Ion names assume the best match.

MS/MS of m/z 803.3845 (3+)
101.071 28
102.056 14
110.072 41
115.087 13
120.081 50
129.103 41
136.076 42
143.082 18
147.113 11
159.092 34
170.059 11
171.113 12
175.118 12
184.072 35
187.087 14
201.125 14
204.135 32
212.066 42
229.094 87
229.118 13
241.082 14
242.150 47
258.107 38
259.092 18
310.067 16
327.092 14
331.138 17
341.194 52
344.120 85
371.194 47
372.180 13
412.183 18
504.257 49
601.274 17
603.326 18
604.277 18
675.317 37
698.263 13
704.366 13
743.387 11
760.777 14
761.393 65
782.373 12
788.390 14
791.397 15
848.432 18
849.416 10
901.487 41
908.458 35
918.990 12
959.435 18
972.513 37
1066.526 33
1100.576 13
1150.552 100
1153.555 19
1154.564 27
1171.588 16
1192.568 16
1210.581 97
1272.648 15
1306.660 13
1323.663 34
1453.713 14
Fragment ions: {"147.113": "y1", "204.135": "y2", "341.194": "y3", "504.257": "y4", "603.326": "y5", "704.366": "y6", "761.393": "y7", "908.458": "y8", "1066.526": "y10", "1153.555": "y11", "1210.581": "y12", "1323.663": "y13", "229.094": "b2", "344.120": "b3", "129.103": "y1-H2O", "743.387": "y7-H2O", "1192.568": "y12-H2O", "1306.660": "y13-NH3", "782.373": "y15-NH3^2+", "212.066": "b2-NH3", "327.092": "b3-NH3", "698.263": "b6-NH3", "171.113": "internal-LG", "201.125": "internal-TV", "229.118": "internal-DL", "241.082": "internal-EE-H2O", "242.150": "internal-LQ", "258.107": "internal-QE", "259.092": "internal-EE", "371.194": "internal-ELQ", "101.071": "imm(Q)", "102.056": "imm(E)", "110.072": "imm(H)", "120.081": "imm(F)", "136.076": "imm(Y)"}
Plausible peptides:
#1 NNDLEELQELGSGTFGTVYHGK	very strong
Mods: none; Molecular formula: C104H158N28O38; Error: +1.0 ppm; Explained intensity: 65%; Cleavages seen: 14 of 21; Precursor neutral mass: 2407.132 Da; Stretches of unproven order: L4-E9, G13-T14

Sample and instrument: The protease used was trypsin. Acquisition instrument: Q Exactive.